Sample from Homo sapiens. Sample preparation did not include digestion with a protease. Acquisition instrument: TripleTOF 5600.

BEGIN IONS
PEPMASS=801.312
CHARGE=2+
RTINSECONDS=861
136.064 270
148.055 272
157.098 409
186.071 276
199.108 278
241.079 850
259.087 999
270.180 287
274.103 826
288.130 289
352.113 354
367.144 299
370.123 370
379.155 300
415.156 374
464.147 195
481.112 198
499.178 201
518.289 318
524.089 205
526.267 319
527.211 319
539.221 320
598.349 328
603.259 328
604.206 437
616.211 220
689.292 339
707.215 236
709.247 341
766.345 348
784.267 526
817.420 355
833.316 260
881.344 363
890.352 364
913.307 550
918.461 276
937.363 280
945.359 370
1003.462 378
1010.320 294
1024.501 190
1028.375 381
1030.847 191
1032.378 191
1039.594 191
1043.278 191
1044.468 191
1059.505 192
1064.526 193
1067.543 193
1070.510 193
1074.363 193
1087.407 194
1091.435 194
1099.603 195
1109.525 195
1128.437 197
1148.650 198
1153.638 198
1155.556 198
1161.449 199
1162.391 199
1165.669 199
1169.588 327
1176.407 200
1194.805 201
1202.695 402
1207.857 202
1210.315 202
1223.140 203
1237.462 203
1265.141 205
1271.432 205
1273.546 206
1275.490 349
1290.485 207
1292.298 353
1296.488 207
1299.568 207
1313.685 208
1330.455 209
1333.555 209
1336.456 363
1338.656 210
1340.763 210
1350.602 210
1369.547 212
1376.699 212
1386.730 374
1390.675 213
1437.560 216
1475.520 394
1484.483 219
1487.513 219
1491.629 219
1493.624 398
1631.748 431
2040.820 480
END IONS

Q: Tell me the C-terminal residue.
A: E, that is, glutamate.

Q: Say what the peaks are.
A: 148.055 = y1 +E, 689.292 = y6, 1161.449 = y10, 241.079 = b2 +[Gln->pyro-Glu]-QE, 370.123 = b3 +E, 784.267 = b7, 913.307 = b8 +E, 259.087 = y2-H2O, 352.113 = b3-H2O, 1010.320 = b9-H2O

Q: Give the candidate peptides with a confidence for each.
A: [Gln->pyro-Glu]-QEEADNNEDPSIEE [99%]

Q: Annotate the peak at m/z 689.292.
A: Identity of m/z 689.292: y6 - the last 6 residues (DPSIEE), charge 1+.